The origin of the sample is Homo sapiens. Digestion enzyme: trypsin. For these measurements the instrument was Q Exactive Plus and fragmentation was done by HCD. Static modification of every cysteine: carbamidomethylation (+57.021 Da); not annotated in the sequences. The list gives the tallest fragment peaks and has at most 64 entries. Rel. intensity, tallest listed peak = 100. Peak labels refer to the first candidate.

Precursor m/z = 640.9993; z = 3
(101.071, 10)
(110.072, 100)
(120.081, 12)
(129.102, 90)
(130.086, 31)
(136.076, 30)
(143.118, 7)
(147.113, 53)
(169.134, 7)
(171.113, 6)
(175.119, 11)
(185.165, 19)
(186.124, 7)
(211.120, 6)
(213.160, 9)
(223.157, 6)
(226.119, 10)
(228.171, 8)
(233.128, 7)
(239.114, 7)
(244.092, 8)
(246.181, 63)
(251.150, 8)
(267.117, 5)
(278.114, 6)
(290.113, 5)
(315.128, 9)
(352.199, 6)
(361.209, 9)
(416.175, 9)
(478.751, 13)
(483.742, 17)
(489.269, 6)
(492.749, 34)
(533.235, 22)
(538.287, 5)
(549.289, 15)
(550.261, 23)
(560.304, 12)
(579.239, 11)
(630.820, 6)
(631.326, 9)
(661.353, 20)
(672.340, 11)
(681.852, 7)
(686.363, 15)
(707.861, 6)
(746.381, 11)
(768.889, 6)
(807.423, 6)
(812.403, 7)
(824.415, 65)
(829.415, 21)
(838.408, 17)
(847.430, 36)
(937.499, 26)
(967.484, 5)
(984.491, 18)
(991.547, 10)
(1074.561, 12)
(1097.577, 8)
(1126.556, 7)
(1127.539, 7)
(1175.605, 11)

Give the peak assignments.
101.071 (Q immonium); 110.072 (H immonium); 129.102 (y1-H2O+); 130.086 (y1-NH3+); 136.076 (Y immonium); 147.113 (y1+); 186.124 (b2+); 211.120 (int(TH-CO)); 223.157 (int(HI-CO)); 228.171 (y2-H2O+); 239.114 (int(TH)); 244.092 (int(QD)); 246.181 (y2+); 251.150 (int(HI)); 278.114 (int(YN)); 315.128 (int(AQD)); 352.199 (int(THI)); 361.209 (y3+); 416.175 (int(TAQD)); 483.742 (b9-H2O++); 489.269 (y4+); 492.749 (b9++); 533.235 (b5-NH3+); 549.289 (b10++); 550.261 (b5+); 560.304 (y5+); 630.820 (b11++); 631.326 (b11++ iso1); 661.353 (y6+); 672.340 (b12-H2O++); 686.363 (y12++); 707.861 (b13-H2O++); 746.381 (b7+); 824.415 (y7+); 829.415 (b8-H2O+); 838.408 (b15++); 847.430 (b8+); 937.499 (y8+); 984.491 (b9+); 1074.561 (y9+); 1097.577 (b10+); 1175.605 (y10+)

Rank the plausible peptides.
1. KGSYNPVTHIYTAQDVK (secure, 99%)

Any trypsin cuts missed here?
1, on the C-terminal side of K1.

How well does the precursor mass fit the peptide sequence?
Theoretical m/z 640.9987; mass error +1.0 ppm.

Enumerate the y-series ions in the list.
y1, y2, y3, y4, y5, y6, y7, y8, y9, y10 and y12.

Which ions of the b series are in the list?
b2, b5, b7, b8, b9, b10, b11 and b15.